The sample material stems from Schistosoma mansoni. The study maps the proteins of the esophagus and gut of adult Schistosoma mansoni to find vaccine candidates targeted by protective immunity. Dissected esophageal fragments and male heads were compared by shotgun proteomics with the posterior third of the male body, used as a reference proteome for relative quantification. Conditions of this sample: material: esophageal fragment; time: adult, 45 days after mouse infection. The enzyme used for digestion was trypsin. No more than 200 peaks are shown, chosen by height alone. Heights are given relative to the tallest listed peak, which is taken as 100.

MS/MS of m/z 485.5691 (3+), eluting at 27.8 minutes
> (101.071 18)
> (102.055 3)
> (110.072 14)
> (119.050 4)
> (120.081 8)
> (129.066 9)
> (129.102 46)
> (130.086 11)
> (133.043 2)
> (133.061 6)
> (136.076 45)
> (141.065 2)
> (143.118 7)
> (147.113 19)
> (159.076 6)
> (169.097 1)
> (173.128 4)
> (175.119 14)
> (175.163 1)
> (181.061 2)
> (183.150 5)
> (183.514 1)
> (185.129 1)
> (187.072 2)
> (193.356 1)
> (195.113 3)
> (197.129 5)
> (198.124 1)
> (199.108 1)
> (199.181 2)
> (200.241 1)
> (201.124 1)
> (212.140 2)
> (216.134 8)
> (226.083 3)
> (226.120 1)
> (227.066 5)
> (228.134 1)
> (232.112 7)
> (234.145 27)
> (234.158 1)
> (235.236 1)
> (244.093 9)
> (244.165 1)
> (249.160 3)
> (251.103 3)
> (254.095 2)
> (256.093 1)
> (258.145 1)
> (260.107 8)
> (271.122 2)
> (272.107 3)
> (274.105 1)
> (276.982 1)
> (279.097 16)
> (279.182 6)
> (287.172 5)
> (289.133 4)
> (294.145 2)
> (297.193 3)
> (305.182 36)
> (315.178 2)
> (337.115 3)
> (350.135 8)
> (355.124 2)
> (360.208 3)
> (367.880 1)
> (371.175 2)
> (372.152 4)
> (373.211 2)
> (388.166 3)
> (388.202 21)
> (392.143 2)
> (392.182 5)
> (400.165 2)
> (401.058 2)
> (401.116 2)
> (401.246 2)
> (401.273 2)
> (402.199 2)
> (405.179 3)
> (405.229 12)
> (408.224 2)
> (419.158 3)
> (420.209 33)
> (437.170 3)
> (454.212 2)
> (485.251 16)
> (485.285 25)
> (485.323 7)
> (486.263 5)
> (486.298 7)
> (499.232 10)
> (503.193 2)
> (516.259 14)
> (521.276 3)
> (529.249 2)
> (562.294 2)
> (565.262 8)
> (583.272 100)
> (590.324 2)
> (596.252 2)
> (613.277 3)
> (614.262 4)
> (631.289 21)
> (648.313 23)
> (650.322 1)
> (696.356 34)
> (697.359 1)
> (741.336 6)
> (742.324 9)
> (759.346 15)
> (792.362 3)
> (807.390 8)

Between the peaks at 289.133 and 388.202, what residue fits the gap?
The distance between the peaks is 99.069, which fits the residue mass of valine (V), 99.068.

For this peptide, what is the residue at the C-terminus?
K, lysine.

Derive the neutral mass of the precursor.
Multiplying (m/z − 1.00728) by 3 gives a neutral mass of 1453.685 Da.

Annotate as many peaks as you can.
147.113 -> y1 +K, 234.145 -> y2 +S, 305.182 -> y3 +A, 420.209 -> y4 +D, 583.272 -> y5 +Y, 696.356 -> y6 +I, 289.133 -> b2 +KC(cam), 388.202 -> b3 +V, 516.259 -> b4 +Q, 631.289 -> b5 +D, 759.346 -> b6 +Q, 129.102 -> y1-H2O, 130.086 -> y1-NH3, 216.134 -> y2-H2O, 287.172 -> y3-H2O, 402.199 -> y4-H2O, 565.262 -> y5-H2O, 807.390 -> y7-NH3, 271.122 -> b2-H2O, 272.107 -> b2-NH3, 371.175 -> b3-NH3, 499.232 -> b4-NH3, 613.277 -> b5-H2O, 614.262 -> b5-NH3, 741.336 -> b6-H2O, 742.324 -> b6-NH3, 360.208 -> a3, 141.065 -> internal AS-H2O, 159.076 -> internal AS, 187.072 -> internal DA, 228.134 -> internal VQ, 232.112 -> internal C(cam)V-CO, 244.093 -> internal QD, 251.103 -> internal YD-CO, 256.093 -> internal DAS-H2O, 260.107 -> internal C(cam)V, 274.105 -> internal DAS, 279.097 -> internal YD, 350.135 -> internal YDA, 372.152 -> internal QDQ, 388.166 -> internal C(cam)VQ, 392.182 -> internal IYD, 437.170 -> internal YDAS, 503.193 -> internal C(cam)VQD, 101.071 -> imm(Q), 133.043 -> imm(C(cam)), 136.076 -> imm(Y), 697.359 -> y6 iso1

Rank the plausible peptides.
KC(cam)VQDQIYDASK - 0.99

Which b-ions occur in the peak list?
b2, b3, b4, b5 and b6.

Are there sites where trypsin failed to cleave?
Yes, 1: after K1.